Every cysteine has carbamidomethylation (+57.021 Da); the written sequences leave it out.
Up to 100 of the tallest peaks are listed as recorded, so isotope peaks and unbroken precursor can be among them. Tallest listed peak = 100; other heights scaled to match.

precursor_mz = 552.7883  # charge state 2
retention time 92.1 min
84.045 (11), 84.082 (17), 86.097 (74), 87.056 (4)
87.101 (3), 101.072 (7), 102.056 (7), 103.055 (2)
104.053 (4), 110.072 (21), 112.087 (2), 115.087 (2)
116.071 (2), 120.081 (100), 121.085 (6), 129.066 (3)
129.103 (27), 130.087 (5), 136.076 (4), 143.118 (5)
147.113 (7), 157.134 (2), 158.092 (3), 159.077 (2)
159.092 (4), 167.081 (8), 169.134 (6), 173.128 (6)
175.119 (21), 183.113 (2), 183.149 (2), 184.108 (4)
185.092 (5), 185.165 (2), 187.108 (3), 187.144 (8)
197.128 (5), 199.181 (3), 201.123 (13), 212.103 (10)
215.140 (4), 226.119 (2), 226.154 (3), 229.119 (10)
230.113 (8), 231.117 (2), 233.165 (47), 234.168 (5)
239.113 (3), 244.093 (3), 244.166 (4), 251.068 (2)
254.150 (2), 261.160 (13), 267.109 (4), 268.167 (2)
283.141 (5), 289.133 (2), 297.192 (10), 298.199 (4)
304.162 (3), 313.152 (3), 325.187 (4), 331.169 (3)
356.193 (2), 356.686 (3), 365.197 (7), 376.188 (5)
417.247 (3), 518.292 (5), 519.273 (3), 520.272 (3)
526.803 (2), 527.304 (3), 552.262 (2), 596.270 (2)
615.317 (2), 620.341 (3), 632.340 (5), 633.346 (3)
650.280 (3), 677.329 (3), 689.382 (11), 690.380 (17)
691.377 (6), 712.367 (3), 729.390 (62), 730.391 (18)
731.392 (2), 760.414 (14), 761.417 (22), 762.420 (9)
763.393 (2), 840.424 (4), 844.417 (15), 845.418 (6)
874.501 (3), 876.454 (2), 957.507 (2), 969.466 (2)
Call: FLDPNTLER [0.85] or FLN[+0.9840]PNTLER [0.05]
Mods: none
Calculated monoisotopic mass: 1103.5611 Da
Backbone bonds with an ion: 8 of 8
Measured neutral mass: 1103.562 Da
Stretches of unproven order: none
Labelled peaks (top candidate):
  175.119 y1
  304.162 y2
  417.247 y3
  518.292 y4
  632.340 y5
  729.390 y6
  365.197 y6²⁺
  844.417 y7
  957.507 y8
  261.160 b2
  376.188 b3
  158.092 y1-NH3
  615.317 y5-NH3
  712.367 y6-NH3
  356.193 y6-H2O²⁺
  356.686 y6-NH3²⁺
  233.165 a2
  184.108 PN-CO internal
  187.144 TL-CO internal
  197.128 TL-H2O internal
  201.123 LD-CO internal
  212.103 PN internal
  215.140 TL internal
  229.119 LD internal
  313.152 PNT internal
  84.045 Imm-E-H2O
  86.097 Imm-L/I
  87.056 Imm-N
  102.056 Imm-E
  112.087 Imm-R-NH3
  120.081 Imm-F
  87.101 Imm-L/I isotope
  121.085 Imm-F isotope
  234.168 a2 isotope
  633.346 y5 isotope
  730.391 y6 isotope
  731.392 y6 2nd isotope
  845.418 y7 isotope

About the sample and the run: Sample from Homo sapiens. Sample conditions: material: colon mucosa biopsy (sigmoid); clinical group: ulcerative colitis (non-inflamed tissue); method: nanoLC C18, Q Exactive Plus, positive DDA, label-free. Fragmentation mode: HCD.